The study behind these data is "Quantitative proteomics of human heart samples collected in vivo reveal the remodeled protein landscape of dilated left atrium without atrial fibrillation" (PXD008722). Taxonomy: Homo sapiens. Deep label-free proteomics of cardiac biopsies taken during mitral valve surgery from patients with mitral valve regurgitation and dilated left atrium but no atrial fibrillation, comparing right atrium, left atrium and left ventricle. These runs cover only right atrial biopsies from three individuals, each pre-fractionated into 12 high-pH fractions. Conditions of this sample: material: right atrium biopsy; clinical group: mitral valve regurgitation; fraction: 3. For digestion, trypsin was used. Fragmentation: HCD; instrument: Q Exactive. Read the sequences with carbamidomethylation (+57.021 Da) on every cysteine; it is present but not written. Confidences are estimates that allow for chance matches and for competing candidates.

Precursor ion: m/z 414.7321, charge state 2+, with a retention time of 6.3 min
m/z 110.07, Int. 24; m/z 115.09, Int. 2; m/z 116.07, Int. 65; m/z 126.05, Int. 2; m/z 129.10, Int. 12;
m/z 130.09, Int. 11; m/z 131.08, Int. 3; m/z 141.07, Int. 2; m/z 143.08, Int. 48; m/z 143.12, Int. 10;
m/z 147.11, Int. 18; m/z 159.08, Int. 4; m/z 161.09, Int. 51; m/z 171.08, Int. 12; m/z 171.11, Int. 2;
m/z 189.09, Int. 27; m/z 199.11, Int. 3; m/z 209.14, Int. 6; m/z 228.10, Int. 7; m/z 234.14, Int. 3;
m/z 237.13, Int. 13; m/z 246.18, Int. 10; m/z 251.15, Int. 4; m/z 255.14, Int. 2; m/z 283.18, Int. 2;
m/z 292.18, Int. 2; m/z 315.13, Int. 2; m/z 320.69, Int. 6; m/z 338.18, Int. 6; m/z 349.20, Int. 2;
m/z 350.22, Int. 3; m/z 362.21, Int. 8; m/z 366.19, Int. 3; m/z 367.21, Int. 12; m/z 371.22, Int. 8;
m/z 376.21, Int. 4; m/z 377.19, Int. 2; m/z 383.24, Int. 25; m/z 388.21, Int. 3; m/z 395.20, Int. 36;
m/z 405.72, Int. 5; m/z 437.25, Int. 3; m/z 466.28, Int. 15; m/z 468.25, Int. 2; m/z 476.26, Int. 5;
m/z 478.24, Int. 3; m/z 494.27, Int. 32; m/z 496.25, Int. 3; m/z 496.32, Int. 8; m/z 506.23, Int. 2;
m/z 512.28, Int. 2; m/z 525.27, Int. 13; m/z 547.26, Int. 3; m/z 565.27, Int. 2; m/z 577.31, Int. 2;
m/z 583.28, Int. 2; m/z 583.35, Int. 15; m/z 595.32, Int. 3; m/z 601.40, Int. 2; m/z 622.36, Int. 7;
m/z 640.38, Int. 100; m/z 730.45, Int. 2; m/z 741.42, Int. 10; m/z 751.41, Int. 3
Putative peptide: STGSIHVK
Assignment confidence: near certain
Other contenders: n/a
Modifications: none
Chemical formula: C35H61N11O12
Calculated mass: 827.4501 Da
Matched intensity: 64%
Species: Homo sapiens
Ions assigned: immonium H = 110.07; y1-H2O+ = 129.10; y1-NH3+ = 130.09; int. TG-CO = 131.08; int. TG-H2O = 141.07; y1+ = 147.11; int. TG = 159.08; a2+ = 161.09; b2-H2O+ = 171.08; b2+ = 189.09; int. HV-CO = 209.14; b3-H2O+ = 228.10; int. HV = 237.13; y2+ = 246.18; int. IH = 251.15; y5-H2O++ = 283.18; y5++ = 292.18; b4-H2O+ = 315.13; y6++ = 320.69; int. SIH = 338.18; int. IHV = 350.22; y7-H2O++ = 362.21; y7++ = 371.22; y3+ = 383.24; int. GSIH = 395.20; prec-H2O++ = 405.72; int. SIHV = 437.25; y4+ = 496.32; b6-H2O+ = 565.27; b6+ = 583.28; y5+ = 583.35; y6-H2O+ = 622.36; y6+ = 640.38; y7+ = 741.42